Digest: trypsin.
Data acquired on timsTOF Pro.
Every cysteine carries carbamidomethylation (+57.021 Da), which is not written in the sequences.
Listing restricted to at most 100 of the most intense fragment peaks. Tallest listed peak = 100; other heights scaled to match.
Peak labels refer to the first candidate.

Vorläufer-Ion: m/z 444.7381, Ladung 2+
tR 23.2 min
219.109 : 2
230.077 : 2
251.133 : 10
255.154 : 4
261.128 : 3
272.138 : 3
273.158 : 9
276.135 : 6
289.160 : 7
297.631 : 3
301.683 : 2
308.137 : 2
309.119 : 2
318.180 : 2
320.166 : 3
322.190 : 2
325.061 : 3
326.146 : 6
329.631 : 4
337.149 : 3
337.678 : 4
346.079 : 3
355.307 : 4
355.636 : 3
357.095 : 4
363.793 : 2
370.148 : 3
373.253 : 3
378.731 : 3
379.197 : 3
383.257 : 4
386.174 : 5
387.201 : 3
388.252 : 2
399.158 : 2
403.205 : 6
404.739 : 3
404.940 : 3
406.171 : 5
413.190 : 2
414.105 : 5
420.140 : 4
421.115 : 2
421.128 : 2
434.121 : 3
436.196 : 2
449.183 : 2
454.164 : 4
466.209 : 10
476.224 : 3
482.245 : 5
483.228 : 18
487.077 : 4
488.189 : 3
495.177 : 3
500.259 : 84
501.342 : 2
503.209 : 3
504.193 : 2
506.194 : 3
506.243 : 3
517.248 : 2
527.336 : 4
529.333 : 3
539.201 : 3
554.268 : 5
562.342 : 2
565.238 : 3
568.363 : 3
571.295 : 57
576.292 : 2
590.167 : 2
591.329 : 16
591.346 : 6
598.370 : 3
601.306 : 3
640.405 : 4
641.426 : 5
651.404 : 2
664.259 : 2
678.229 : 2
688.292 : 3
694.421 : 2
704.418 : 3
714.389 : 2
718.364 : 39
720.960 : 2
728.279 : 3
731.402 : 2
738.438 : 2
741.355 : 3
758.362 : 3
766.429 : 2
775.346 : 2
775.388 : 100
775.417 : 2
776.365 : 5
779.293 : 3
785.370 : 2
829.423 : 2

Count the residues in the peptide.
Residues: 8.

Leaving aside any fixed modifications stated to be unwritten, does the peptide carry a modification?
No, none.

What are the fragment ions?
y2 (289.16), y3 (403.21), y4 (500.26), y5 (571.30), y6 (718.36), y7 (775.39), b3 (318.18), y2-17 (272.14), y3-17 (386.17), y4-18 (482.25), y4-17 (483.23), y5-17 (554.27), y7-17 (758.36), int. GFA (276.14), int. PNN (326.15)

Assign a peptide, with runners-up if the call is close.
IGFAPNNR
How sure: near certain